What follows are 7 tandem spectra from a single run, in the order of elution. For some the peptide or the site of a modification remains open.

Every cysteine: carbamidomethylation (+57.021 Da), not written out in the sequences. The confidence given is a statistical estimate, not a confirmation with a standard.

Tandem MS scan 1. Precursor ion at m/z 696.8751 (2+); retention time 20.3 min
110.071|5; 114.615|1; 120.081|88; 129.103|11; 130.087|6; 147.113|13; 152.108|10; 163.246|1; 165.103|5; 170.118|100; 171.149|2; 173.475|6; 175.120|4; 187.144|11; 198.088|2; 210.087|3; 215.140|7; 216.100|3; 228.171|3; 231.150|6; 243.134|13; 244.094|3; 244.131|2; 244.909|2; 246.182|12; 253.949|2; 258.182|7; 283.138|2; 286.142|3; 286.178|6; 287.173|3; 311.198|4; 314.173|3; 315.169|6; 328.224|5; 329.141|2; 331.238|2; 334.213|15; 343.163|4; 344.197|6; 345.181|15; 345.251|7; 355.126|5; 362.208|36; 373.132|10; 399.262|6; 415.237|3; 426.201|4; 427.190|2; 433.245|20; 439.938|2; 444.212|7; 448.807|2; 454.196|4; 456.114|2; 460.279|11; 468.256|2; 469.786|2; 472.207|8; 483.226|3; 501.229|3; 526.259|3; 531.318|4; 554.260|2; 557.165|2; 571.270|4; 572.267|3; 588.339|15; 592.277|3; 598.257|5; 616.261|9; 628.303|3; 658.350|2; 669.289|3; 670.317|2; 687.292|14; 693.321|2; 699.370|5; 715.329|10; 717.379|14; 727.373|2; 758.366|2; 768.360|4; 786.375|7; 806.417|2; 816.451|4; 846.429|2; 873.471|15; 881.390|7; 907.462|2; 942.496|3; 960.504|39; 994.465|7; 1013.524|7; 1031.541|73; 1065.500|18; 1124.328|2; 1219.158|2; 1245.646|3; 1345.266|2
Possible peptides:
#1 FK[hydroxyisobutyryl]ASGVEGADVVK - 90%
Modifications: hydroxyisobutyrylation on K2; Backbone bonds with an ion: 11 of 12; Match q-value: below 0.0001; Source protein: Hexokinase-1 (Hk1, P17710); Protein's organism: Mus musculus
What each peak is: y1+ at 147.113 | y2+ at 246.182 | y3+ at 345.251 | y4+ at 460.279 | y5+ at 531.318 | y6+ at 588.339 | y7+ at 717.379 | y8+ at 816.451 | y9+ at 873.471 | y10+ at 960.504 | y11+ at 1031.541 | b2+ at 362.208 | b3+ at 433.245 | y1-H2O+ at 129.103 | y1-NH3+ at 130.087 | y2-H2O+ at 228.171 | y3-NH3+ at 328.224 | y7-H2O+ at 699.370 | y10-H2O+ at 942.496 | y11-H2O+ at 1013.524 | b2-H2O+ at 344.197 | b2-NH3+ at 345.181 | b3-H2O+ at 415.237 | a2+ at 334.213 | internal ASG-H2O at 198.088 | internal ASG at 216.100 | internal GAD at 244.094 | internal SGV at 244.131 | internal K[hydroxyisobutyryl]A-CO at 258.182 | internal GVE at 286.142 | internal K[hydroxyisobutyryl]A at 286.178 | internal DVV at 314.173 | internal ASGV at 315.169 | internal GVEG at 343.163 | imm(F) at 120.081

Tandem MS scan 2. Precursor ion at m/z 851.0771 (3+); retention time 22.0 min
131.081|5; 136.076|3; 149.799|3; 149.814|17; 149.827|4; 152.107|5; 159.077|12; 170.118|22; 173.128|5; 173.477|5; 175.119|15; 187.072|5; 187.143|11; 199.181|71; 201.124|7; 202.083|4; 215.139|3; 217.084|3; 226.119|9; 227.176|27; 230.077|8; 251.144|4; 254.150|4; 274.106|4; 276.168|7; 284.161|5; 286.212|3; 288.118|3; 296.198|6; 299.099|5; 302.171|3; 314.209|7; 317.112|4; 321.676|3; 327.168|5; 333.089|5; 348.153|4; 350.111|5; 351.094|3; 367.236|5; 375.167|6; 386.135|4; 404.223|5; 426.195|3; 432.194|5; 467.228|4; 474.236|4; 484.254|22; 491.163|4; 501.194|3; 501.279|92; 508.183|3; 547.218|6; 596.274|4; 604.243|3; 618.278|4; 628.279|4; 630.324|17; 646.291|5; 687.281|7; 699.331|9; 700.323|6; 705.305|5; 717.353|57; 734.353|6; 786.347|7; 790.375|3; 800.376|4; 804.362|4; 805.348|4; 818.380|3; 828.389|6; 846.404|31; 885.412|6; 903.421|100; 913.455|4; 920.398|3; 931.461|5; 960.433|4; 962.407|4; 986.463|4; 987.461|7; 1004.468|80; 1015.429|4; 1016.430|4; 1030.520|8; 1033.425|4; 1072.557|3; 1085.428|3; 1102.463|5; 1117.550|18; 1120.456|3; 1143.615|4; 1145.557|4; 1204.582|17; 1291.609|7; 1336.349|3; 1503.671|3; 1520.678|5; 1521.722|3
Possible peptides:
#1 IISAN[Deamidated]GCK[hydroxyisobutyryl]VDNSSLTGESEPQTR with an M+1 precursor - 90%
Modifications: deamidation on N5 and hydroxyisobutyrylation on K8; Backbone bonds with an ion: 17 of 22; Source protein: Sodium/potassium-transporting ATPase subunit alpha-1 (Atp1a1, Q8VDN2); Protein's organism: Mus musculus
What each peak is: y1+ at 175.119 | y2+ at 276.168 | y3+ at 404.223 | y4+ at 501.279 | y4++ at 251.144 | y5+ at 630.324 | y6+ at 717.353 | y7+ at 846.404 | y8+ at 903.421 | y9+ at 1004.468 | y10+ at 1117.550 | y11+ at 1204.582 | y12+ at 1291.609 | y14+ at 1520.678 | b2+ at 227.176 | b3+ at 314.209 | b8+ at 931.461 | b9+ at 1030.520 | b10+ at 1145.557 | y4-NH3+ at 484.254 | y6-NH3+ at 700.323 | y7-H2O+ at 828.389 | y8-H2O+ at 885.412 | y9-H2O+ at 986.463 | y14-NH3+ at 1503.671 | b3-H2O+ at 296.198 | b4-H2O+ at 367.236 | b8-H2O+ at 913.455 | a2+ at 199.181 | a3+ at 286.212 | internal SA-CO at 131.081 | internal SA at 159.077 | internal IS-CO at 173.128 | internal AN[Deamidated] at 187.072 | internal LT-CO at 187.143 | internal IS at 201.124 | internal NS at 202.083 | internal LT at 215.139 | internal ES at 217.084 | internal PQ at 226.119 | internal DN at 230.077 | internal SAN[Deamidated] at 274.106 | internal SLT-H2O at 284.161 | internal TGE at 288.118 | internal DNS-H2O at 299.099 | internal SLT at 302.171 | internal DNS at 317.112 | internal PQT at 327.168 | internal N[Deamidated]GC at 333.089 | internal GCK[hydroxyisobutyryl] at 432.194 | internal CK[hydroxyisobutyryl]V at 474.236 | internal N[Deamidated]GCK[hydroxyisobutyryl] at 547.218 | y9-H2O+ isotope at 987.461

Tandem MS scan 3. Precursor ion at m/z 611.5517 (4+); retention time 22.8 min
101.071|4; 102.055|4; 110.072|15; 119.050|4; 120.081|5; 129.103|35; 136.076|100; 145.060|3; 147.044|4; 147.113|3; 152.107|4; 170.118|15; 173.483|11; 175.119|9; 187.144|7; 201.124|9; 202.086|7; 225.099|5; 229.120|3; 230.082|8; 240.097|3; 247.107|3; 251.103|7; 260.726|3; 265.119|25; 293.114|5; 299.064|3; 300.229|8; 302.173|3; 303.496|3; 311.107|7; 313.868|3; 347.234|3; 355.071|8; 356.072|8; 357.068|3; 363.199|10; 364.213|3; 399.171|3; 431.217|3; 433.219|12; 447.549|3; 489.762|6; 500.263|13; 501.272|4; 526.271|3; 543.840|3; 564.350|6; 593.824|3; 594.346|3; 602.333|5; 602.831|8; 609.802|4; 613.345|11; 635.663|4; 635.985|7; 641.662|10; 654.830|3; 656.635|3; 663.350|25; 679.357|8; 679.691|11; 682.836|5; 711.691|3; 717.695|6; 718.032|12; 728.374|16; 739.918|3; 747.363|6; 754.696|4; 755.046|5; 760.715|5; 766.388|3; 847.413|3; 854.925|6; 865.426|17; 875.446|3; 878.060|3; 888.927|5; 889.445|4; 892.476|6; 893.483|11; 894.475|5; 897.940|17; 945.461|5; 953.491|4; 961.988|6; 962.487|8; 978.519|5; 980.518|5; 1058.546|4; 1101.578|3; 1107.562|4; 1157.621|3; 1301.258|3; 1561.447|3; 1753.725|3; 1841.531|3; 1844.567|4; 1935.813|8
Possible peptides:
#1 YEDIKSK[hydroxyisobutyryl]EEQELHDIHSTR - 60%
#2 YEDIK[hydroxyisobutyryl]SKEEQELHDIHSTR - 30%
Source protein: Neuronal membrane glycoprotein M6-a (Gpm6a, P35802); Protein's organism: Mus musculus
What each peak is (best match): y1+ at 175.119 | y3+ at 363.199 | y4+ at 500.263 | y5+ at 613.345 | y6+ at 728.374 | y7+ at 865.426 | y7++ at 433.219 | y8+ at 978.519 | y8++ at 489.762 | y9+ at 1107.562 | y11++ at 682.836 | y12++ at 747.363 | y14++ at 897.940 | y15++ at 961.988 | y15+++ at 641.662 | y16+++ at 679.357 | y17+++ at 717.695 | y18+++ at 760.715 | b2+ at 293.114 | y7-H2O+ at 847.413 | y10-NH3++ at 609.802 | y14-H2O++ at 888.927 | a2+ at 265.119 | internal DI-CO at 201.124 | internal HS at 225.099 | internal DI at 229.120 | internal SK[hydroxyisobutyryl] at 302.173 | internal SK[hydroxyisobutyryl]E at 431.217 | imm(Q) at 101.071 | imm(E) at 102.055 | imm(H) at 110.072 | imm(Y) at 136.076 | y16+++ isotope at 679.691 | y17+++ isotope at 718.032 | y15++ isotope at 962.487

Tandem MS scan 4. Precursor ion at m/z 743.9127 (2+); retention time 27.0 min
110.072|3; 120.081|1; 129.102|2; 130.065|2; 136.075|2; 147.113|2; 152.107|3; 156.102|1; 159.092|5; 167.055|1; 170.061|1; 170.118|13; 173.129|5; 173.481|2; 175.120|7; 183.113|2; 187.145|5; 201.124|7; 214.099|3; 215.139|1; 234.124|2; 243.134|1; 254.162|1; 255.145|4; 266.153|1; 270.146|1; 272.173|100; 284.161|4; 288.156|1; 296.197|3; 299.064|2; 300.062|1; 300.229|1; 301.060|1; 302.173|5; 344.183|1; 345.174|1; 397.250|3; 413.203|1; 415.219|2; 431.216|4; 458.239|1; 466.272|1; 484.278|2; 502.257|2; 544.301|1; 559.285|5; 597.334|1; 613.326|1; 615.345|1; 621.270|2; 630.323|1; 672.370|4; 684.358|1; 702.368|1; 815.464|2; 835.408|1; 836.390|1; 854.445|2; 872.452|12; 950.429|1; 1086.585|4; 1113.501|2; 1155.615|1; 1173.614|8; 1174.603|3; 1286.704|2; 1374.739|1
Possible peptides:
#1 ISLSK[hydroxyisobutyryl]EAITADPR - 90%
Modifications: hydroxyisobutyrylation on K5; Backbone bonds with an ion: 9 of 12; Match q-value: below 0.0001; Source protein: RasGAP-activating-like protein 1 (Rasal1, Q9Z268); Protein's organism: Mus musculus
What each peak is: y1+ at 175.120 | y2+ at 272.173 | y4+ at 458.239 | y5+ at 559.285 | y6+ at 672.370 | y8+ at 872.452 | y9+ at 1086.585 | y10+ at 1173.614 | y11+ at 1286.704 | b2+ at 201.124 | y2-H2O+ at 254.162 | y2-NH3+ at 255.145 | y8-H2O+ at 854.445 | y10-H2O+ at 1155.615 | b2-H2O+ at 183.113 | b3-H2O+ at 296.197 | a2+ at 173.129 | internal IT-CO at 187.145 | internal IT at 215.139 | internal SLS-H2O at 270.146 | internal SK[hydroxyisobutyryl]-H2O at 284.161 | internal SLS at 288.156 | internal SK[hydroxyisobutyryl] at 302.173 | internal K[hydroxyisobutyryl]E at 344.183 | internal SK[hydroxyisobutyryl]E-H2O at 413.203 | internal K[hydroxyisobutyryl]EA at 415.219 | internal SK[hydroxyisobutyryl]E at 431.216 | internal LSK[hydroxyisobutyryl]E at 544.301

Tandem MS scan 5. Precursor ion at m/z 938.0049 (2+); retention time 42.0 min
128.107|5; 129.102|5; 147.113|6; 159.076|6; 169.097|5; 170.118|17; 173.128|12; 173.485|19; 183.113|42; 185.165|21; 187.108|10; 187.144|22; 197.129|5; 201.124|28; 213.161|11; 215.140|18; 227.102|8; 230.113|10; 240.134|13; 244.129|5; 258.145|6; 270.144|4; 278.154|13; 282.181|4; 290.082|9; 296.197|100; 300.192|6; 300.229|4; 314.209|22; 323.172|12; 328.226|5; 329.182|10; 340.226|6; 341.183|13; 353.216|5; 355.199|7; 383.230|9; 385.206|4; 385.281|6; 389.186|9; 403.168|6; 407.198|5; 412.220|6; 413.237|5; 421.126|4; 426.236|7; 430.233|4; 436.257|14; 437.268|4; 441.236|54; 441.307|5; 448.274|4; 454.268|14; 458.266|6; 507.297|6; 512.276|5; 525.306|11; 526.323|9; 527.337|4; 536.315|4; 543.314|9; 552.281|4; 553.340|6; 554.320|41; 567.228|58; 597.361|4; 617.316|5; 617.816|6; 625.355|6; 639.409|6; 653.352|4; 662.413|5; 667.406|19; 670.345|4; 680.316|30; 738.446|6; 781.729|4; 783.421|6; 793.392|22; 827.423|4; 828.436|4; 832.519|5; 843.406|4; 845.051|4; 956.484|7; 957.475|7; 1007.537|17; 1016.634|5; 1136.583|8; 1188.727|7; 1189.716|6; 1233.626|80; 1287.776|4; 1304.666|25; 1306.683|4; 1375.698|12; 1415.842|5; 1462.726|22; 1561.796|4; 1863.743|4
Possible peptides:
#1 VTLVSAAPEK[hydroxyisobutyryl]LICEMK - 90%
Modifications: hydroxyisobutyrylation on K10; Backbone bonds with an ion: 14 of 15; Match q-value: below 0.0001; Source protein: Acyl-coenzyme A thioesterase 13 (Acot13, Q9CQR4); Protein's organism: Mus musculus
What each peak is: y1+ at 147.113 | y2+ at 278.154 | y3+ at 407.198 | y4+ at 567.228 | y5+ at 680.316 | y6+ at 793.392 | y7+ at 1007.537 | y8+ at 1136.583 | y9+ at 1233.626 | y9++ at 617.316 | y10+ at 1304.666 | y11+ at 1375.698 | y12+ at 1462.726 | y13+ at 1561.796 | b2+ at 201.124 | b3+ at 314.209 | y1-H2O+ at 129.102 | y3-H2O+ at 389.186 | b2-H2O+ at 183.113 | b3-H2O+ at 296.197 | b6-H2O+ at 553.340 | a2+ at 173.128 | internal SA at 159.076 | internal AP at 169.097 | internal LV-CO at 185.165 | internal VS at 187.108 | internal TL-CO at 187.144 | internal TL-H2O at 197.129 | internal LV at 213.161 | internal TL at 215.140 | internal PE at 227.102 | internal SAA at 230.113 | internal AAP at 240.134 | internal VSA at 258.145 | internal LVS-H2O at 282.181 | internal CE at 290.082 | internal LVS at 300.192 | internal K[hydroxyisobutyryl]L-CO at 300.229 | internal K[hydroxyisobutyryl]L at 328.226 | internal VSAA at 329.182 | internal ICE at 403.168 | internal CEM at 421.126 | internal PEK[hydroxyisobutyryl] at 441.236 | internal K[hydroxyisobutyryl]LI at 441.307 | internal APEK[hydroxyisobutyryl] at 512.276 | internal PEK[hydroxyisobutyryl]L at 554.320 | internal PEK[hydroxyisobutyryl]LI at 667.406 | y9++ isotope at 617.816

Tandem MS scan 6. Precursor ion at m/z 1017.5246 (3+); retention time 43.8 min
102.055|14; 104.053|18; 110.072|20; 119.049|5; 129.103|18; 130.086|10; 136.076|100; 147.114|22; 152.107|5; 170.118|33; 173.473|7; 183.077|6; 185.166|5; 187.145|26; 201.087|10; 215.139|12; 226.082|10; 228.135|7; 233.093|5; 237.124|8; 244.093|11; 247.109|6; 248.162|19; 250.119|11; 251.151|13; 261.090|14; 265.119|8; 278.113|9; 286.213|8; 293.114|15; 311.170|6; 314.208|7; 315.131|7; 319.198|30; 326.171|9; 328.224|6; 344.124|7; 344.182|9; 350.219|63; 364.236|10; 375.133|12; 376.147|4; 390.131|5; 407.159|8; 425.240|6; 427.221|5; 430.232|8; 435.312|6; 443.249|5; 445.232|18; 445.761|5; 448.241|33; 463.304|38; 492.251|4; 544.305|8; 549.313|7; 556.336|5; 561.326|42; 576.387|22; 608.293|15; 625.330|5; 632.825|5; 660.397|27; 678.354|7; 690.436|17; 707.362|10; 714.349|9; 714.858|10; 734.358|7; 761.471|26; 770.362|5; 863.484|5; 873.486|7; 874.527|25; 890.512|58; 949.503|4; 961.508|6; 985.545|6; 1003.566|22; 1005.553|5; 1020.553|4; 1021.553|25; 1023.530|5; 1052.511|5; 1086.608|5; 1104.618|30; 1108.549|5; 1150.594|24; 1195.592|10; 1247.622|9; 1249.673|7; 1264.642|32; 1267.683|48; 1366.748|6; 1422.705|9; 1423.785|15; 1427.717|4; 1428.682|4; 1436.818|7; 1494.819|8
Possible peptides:
#1 VIHIINAEMENYEAGVYTEK[hydroxyisobutyryl]VLEATK - 90%
Modifications: hydroxyisobutyrylation on K20; Backbone bonds with an ion: 23 of 25; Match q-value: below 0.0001; Source protein: Catenin alpha-2 (Ctnna2, Q61301); Protein's organism: Mus musculus
What each peak is: y1+ at 147.114 | y2+ at 248.162 | y3+ at 319.198 | y4+ at 448.241 | y5+ at 561.326 | y6+ at 660.397 | y7+ at 874.527 | y8+ at 1003.566 | y9+ at 1104.618 | y10+ at 1267.683 | y11+ at 1366.748 | y12+ at 1423.785 | y13+ at 1494.819 | b3+ at 350.219 | b4+ at 463.304 | b5+ at 576.387 | b6+ at 690.436 | b7+ at 761.471 | b8+ at 890.512 | b8++ at 445.761 | b9+ at 1021.553 | b10+ at 1150.594 | b11+ at 1264.642 | b11++ at 632.825 | b12+ at 1427.717 | b12++ at 714.349 | y1-H2O+ at 129.103 | y1-NH3+ at 130.086 | y4-H2O+ at 430.232 | y5-NH3+ at 544.305 | y9-H2O+ at 1086.608 | y10-H2O+ at 1249.673 | b8-NH3+ at 873.486 | b11-NH3+ at 1247.622 | b13-NH3++ at 770.362 | a2+ at 185.166 | a4+ at 435.312 | internal AE-H2O at 183.077 | internal AE at 201.087 | internal EN-H2O at 226.082 | internal IN at 228.135 | internal YT-CO at 237.124 | internal EN at 244.093 | internal YT-H2O at 247.109 | internal NY-CO at 250.119 | internal IH at 251.151 | internal EM at 261.090 | internal YT at 265.119 | internal NY at 278.113 | internal K[hydroxyisobutyryl]V-CO at 286.213 | internal YE at 293.114 | internal K[hydroxyisobutyryl]V at 314.208 | internal NAE at 315.131 | internal EK[hydroxyisobutyryl]-H2O at 326.171 | internal EK[hydroxyisobutyryl] at 344.182 | internal IHI at 364.236 | internal MEN at 375.133 | internal ENY at 407.159 | internal EK[hydroxyisobutyryl]V-H2O at 425.240 | internal TEK[hydroxyisobutyryl]-H2O at 427.221 | internal EK[hydroxyisobutyryl]V at 443.249 | internal TEK[hydroxyisobutyryl] at 445.232 | internal EK[hydroxyisobutyryl]VL at 556.336 | internal YTEK[hydroxyisobutyryl] at 608.293 | imm(E) at 102.055 | imm(M) at 104.053 | imm(H) at 110.072 | imm(Y) at 136.076

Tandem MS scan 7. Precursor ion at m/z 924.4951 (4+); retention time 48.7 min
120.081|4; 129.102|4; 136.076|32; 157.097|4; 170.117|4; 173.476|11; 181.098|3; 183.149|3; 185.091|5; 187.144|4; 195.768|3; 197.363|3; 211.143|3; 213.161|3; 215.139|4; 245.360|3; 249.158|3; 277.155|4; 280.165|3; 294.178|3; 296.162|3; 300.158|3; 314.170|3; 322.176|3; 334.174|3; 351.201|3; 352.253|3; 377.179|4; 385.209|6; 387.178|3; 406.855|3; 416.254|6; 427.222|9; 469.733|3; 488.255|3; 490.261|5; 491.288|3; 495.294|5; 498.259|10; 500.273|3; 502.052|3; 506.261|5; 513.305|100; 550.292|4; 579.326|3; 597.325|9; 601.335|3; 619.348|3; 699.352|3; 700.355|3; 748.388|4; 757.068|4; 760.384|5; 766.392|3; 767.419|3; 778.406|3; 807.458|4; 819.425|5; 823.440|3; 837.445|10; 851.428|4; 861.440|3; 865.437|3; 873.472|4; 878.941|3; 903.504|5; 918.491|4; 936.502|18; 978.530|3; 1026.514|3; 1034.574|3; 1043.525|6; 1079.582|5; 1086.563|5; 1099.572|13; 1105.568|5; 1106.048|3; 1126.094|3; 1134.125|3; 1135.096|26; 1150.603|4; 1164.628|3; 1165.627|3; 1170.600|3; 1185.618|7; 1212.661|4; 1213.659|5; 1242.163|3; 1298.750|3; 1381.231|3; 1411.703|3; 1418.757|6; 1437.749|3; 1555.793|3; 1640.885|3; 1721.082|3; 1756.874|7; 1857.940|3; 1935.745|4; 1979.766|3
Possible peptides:
#1 EPLPSLEAVYLITPSEK[hydroxyisobutyryl]SVHSLISDFKDPPTAK - 35%
What each peak is: y4+ at 416.254 | y5+ at 513.305 | y8+ at 903.504 | y10+ at 1105.568 | y13+ at 1418.757 | y14+ at 1555.793 | y14++ at 778.406 | y17++ at 978.530 | y19++ at 1086.563 | y20++ at 1135.096 | y20+++ at 757.068 | y21++ at 1185.618 | y22++ at 1242.163 | b7+ at 766.392 | b8+ at 837.445 | b9+ at 936.502 | b10+ at 1099.572 | b11+ at 1212.661 | y1-H2O+ at 129.102 | y5-H2O+ at 495.294 | y20-H2O++ at 1126.094 | b3-H2O+ at 322.176 | b5-H2O+ at 506.261 | b6-H2O+ at 619.348 | b7-H2O+ at 748.388 | b8-H2O+ at 819.425 | b9-H2O+ at 918.491 | internal IT-CO at 187.144 | internal IT at 215.139 | internal YL at 277.155 | internal PPT at 296.162 | internal EAV at 300.158 | internal LEA at 314.170 | internal PSLE at 427.222 | internal FKDP at 488.255 | internal YLIT at 491.288 | internal PSLEA at 498.259 | internal PSLEAV at 597.325 | imm(F) at 120.081 | imm(Y) at 136.076 | b11+ isotope at 1213.659

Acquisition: The sample derives from Mus musculus. Proteolysis: trypsin. Spectra from Q Exactive Plus, fragmentation method HCD.